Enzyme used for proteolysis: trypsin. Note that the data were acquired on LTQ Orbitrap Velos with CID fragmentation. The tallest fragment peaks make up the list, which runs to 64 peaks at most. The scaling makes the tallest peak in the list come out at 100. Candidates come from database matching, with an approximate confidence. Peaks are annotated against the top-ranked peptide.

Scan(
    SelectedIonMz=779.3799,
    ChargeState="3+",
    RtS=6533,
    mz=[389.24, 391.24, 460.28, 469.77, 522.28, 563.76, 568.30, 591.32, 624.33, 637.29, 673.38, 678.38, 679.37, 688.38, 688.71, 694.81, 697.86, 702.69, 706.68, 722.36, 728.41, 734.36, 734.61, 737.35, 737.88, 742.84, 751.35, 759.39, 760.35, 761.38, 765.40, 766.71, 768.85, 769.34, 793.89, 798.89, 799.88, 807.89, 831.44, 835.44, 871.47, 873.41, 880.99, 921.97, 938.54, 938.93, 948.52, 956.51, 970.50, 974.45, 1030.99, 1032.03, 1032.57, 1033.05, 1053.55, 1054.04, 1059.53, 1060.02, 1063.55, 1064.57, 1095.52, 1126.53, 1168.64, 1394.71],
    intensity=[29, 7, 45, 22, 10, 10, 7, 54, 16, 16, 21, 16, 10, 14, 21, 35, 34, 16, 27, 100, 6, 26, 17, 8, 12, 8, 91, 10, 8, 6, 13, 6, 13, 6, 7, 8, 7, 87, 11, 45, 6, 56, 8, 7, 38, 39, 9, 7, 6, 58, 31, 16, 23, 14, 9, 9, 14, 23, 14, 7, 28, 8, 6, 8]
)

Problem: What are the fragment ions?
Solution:
* 389.24 = y3
* 460.28 = y4
* 591.32 = y5
* 722.36 = y6
* 835.44 = y7
* 948.52 = y8
* 1063.55 = y9
* 1059.53 = y19(2+)
* 706.68 = y19(3+)
* 563.76 = b11(2+)
* 637.29 = b12(2+)
* 694.81 = b13(2+)
* 751.35 = b14(2+)
* 807.89 = b15(2+)
* 873.41 = b16(2+)
* 938.93 = b17(2+)
* 974.45 = b18(2+)
* 1030.99 = b19(2+)
* 1095.52 = b20(2+)
* 798.89 = b15-18(2+)
* 1060.02 = y19(2+) 13C

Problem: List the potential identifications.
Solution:
1) FAPSLASHDEAFDLLMMAIEK | 0.99